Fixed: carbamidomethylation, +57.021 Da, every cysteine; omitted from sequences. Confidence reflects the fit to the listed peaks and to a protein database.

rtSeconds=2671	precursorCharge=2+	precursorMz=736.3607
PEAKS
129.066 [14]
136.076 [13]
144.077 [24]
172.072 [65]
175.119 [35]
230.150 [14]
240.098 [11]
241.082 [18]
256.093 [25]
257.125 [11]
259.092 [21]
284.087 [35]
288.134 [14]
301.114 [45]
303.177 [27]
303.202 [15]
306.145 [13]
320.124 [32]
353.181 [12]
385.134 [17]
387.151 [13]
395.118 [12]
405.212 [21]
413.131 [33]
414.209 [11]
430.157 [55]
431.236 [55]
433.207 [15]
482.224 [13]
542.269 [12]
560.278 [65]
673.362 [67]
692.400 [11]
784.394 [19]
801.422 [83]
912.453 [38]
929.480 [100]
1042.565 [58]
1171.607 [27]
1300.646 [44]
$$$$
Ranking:
* [Carbamyl]-QEELQQLEQQR (prob. 0.99)
Modified residues: carbamylation on the N-terminus
Calculated monoisotopic mass: 1470.7063 Da
Share of listed intensity explained: 75%
Protein match: Plectin (PLEC, Q15149)
Precursor neutral mass: 1470.707 Da
Order not shown by the fragments: none
Annotated peaks: 144.077 a1; 172.072 b1; 175.119 y1; 241.082 internal-EE-H2O; 257.125 internal-QQ; 259.092 internal-EE; 284.087 b2-NH3; 301.114 b2; 303.177 y2; 413.131 b3-NH3; 414.209 y3-NH3; 430.157 b3; 431.236 y3; 542.269 y4-H2O; 560.278 y4; 673.362 y5; 784.394 y6-NH3; 801.422 y6; 929.480 y7; 1042.565 y8; 1171.607 y9; 1300.646 y10

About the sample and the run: Derived from Homo sapiens. Sample conditions: clinical group: histologically normal; time: adult; material: monocytes; extract: basic reversed-phase peptide fractionation; method: basic reversed-phase fractionation, LTQ Orbitrap Elite; fraction: 09. Enzyme: trypsin. The fragments were produced by HCD.